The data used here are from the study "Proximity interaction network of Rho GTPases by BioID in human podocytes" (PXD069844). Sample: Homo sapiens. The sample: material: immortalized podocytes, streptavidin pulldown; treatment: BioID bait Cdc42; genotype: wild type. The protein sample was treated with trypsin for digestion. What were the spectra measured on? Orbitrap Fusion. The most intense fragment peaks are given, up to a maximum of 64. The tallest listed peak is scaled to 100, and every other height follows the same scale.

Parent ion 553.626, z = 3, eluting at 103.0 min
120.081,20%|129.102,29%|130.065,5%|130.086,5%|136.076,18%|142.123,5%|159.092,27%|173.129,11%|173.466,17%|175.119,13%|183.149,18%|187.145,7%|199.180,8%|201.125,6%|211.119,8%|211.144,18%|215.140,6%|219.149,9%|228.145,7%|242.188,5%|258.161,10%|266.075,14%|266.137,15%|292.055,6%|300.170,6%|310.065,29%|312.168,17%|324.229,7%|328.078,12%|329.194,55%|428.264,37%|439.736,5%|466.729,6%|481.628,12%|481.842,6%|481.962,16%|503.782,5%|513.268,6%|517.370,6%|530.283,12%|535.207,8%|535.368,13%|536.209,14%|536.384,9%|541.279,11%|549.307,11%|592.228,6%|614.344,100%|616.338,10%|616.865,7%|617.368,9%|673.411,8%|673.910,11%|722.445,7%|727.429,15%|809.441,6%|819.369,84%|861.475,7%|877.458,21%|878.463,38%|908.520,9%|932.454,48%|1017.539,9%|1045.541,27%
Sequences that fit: {"ARPSEYDLLWVPGR": "99%"}
Chemical formula: C76H115N21O21
Calculated monoisotopic mass: 1657.8576 Da
Explained intensity: 49%
Bonds covered: 8 of 13
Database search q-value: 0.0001
Taxon: Homo sapiens
Assigned peaks:
136.076  immonium Y
159.092  immonium W
175.119  y(1)
211.119  b(2)-17
228.145  b(2)
300.170  int. LW
312.168  y(3)-17
329.194  y(3)
428.264  y(4)
466.729  b(8)^2+
541.279  b(5)
592.228  int. PSEYD
614.344  y(5)
727.429  y(6)
819.369  b(7)
932.454  b(8)
1017.539  a(9)
1045.541  b(9)